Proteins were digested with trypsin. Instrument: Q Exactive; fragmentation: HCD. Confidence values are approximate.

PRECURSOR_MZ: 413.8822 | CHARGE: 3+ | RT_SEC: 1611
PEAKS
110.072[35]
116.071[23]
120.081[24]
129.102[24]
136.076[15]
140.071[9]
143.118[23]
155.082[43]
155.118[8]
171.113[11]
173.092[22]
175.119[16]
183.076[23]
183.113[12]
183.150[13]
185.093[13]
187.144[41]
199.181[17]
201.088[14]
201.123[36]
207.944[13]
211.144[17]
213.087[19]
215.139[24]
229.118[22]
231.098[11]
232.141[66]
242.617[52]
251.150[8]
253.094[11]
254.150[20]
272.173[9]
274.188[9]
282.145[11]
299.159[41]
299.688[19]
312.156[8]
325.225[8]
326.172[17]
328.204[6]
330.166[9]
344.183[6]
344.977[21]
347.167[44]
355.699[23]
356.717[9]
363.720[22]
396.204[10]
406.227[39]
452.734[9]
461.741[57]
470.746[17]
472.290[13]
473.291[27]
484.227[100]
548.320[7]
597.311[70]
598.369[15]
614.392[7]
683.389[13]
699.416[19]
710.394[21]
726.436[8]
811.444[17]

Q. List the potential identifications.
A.
* EAVETLLHDGR 99%

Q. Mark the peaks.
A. imm. H (110.07), internal AV-CO (143.12), internal AV (171.11), a2 (173.09), y1 (175.12), b2-H2O (183.08), internal TL-CO (187.14), b2 (201.09), internal VE-CO (201.12), internal ET-H2O (213.09), internal TL (215.14), internal VE (229.12), internal ET (231.10), y2 (232.14), y4++ (242.62), internal LH (251.15), internal HD (253.09), b3-H2O (282.15), y5++ (299.16), internal VET-H2O (312.16), internal ETL-H2O (326.17), internal VET (330.17), internal ETL (344.18), y3 (347.17), y6++ (355.70), y7++ (406.23), y8-H2O++ (461.74), y8++ (470.75), y4 (484.23), y5 (597.31), y6 (710.39), y7 (811.44)